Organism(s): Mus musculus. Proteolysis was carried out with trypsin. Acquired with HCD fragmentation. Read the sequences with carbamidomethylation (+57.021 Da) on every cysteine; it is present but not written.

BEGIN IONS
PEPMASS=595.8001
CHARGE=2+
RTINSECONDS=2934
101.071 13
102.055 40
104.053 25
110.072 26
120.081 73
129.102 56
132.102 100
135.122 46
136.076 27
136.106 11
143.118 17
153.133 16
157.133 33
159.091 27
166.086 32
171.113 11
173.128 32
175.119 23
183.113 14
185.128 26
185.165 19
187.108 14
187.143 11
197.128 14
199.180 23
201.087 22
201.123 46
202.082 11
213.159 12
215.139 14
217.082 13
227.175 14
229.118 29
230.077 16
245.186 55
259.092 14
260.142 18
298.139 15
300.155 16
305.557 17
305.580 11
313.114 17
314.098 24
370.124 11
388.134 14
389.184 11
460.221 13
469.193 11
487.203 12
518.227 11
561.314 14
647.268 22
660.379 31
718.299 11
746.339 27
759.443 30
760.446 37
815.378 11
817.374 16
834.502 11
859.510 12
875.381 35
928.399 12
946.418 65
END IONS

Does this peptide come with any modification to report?
None.

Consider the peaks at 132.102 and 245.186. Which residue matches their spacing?
Difference 113.084, in line with leucine or isoleucine (L/I) (residue mass 113.084).

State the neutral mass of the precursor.
(m/z − 1.00728) × 2 = 1189.586 Da.

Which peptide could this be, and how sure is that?
MKEEEVEALL - 0.99

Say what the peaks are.
132.102 → y(1)+
245.186 → y(2)+
260.142 → b(2)+
389.184 → b(3)+
518.227 → b(4)+
647.268 → b(5)+
746.339 → b(6)+
875.381 → b(7)+
946.418 → b(8)+
227.175 → y(2)-H2O+
928.399 → b(8)-H2O+
300.155 → internal VEA
370.124 → internal EEE-H2O
388.134 → internal EEE
487.203 → internal EEEV
102.055 → Imm-E
104.053 → Imm-M

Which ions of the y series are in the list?
y1 and y2.

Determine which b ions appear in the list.
b2, b3, b4, b5, b6, b7 and b8.